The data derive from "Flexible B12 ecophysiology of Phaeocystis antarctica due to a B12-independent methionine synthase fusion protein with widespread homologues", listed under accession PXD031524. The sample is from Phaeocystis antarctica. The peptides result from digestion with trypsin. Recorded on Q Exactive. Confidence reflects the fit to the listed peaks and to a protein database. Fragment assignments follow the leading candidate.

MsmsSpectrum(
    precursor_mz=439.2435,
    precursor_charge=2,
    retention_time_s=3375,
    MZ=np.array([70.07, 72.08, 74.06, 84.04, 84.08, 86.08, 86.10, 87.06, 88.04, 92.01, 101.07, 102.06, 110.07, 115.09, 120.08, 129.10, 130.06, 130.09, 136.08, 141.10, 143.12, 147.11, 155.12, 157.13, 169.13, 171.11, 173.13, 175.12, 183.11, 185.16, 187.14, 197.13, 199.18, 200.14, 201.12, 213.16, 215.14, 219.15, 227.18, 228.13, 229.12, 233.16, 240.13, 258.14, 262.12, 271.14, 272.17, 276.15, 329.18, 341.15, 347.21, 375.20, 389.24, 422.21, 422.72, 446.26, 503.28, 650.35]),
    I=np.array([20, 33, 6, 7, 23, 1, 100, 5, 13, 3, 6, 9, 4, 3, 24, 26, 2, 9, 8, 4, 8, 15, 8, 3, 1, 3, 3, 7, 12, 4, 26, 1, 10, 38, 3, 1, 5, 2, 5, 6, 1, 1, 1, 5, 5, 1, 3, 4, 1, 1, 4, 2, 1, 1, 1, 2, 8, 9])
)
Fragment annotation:
147.11: y1+ +K
276.15: y2+ +E
389.24: y3+ +L
446.26: y4+ +G
503.28: y5+ +G
650.35: y6+ +F
228.13: b2+ +NL
375.20: b3+ +F
129.10: y1-H2O+
130.09: y1-NH3+
258.14: y2-H2O+
87.06: a1+
200.14: a2+
347.21: a3+
143.12: internal GL-CO
171.11: internal GL
262.12: internal FGG
84.04: imm(E-H2O)
84.08: imm(K-NH3)
86.10: imm(L/I)
102.06: imm(E)
120.08: imm(F)
Matches:
* NLFGGLEK - almost certain, 99%
Molecular formula: C40H64N10O12 | Mass error: +2.2 ppm | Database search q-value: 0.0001 | Protein's organism: Phaeocystis antarctica | Observed mass: 876.472 Da | Order not fixed by the main ion series: N1-L2